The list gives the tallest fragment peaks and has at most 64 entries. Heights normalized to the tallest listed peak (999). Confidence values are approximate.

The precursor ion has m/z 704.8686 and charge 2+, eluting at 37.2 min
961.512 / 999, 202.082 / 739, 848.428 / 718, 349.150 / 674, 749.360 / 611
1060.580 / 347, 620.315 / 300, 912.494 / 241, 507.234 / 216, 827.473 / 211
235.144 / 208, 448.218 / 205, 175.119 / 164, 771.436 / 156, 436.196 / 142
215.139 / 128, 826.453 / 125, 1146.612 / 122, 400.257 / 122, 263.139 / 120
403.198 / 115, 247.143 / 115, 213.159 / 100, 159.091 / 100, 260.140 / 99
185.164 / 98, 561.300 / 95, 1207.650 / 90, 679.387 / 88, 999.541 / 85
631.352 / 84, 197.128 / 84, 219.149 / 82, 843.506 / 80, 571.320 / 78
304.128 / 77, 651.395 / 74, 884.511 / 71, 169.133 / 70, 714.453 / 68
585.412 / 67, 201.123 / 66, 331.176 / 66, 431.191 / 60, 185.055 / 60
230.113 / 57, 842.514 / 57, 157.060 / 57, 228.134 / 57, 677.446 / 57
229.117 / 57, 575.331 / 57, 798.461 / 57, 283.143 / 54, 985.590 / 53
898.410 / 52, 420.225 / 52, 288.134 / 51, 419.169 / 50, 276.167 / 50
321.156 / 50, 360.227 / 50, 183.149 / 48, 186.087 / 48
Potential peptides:
1) SNFVLVEIAC(cam)TR, 99%
Modifications: carbamidomethylation on C10
Monoisotopic mass: 1407.7180 Da
Precursor error: +3.3 ppm
Explained intensity: 64%
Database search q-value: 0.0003
Observed mass: 1407.723 Da
Residues the ladder does not order: S1-N2
Peaks accounted for: 175.119 y1; 276.167 y2; 436.196 y3; 507.234 y4; 620.315 y5; 749.360 y6; 848.428 y7; 961.512 y8; 1060.580 y9; 1207.650 y10; 202.082 b2; 349.150 b3; 448.218 b4; 561.300 b5; 419.169 y3-NH3; 185.055 b2-NH3; 431.191 b4-NH3; 321.156 a3; 420.225 a4; 185.164 int VL-CO; 201.123 int VE-CO; 213.159 int VL; 219.149 int FV-CO; 229.117 int VE; 247.143 int FV; 360.227 int FVL
Another precursor seems to contribute: VYFDISIGNPVGK [z=2] - 263.139 b2; 400.257 y4; 571.320 y6; 771.436 y8; 999.541 y10; 1146.612 y11

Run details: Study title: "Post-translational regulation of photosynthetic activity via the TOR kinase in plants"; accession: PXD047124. The sample under study is from Nicotiana benthamiana. Sample details: material: leaf; treatment: biotin labelling; time: 30 min; extract: streptavidin enrichment of biotinylated proteins. Digest: trypsin. Fragmentation was carried out by HCD, with Q Exactive as the instrument.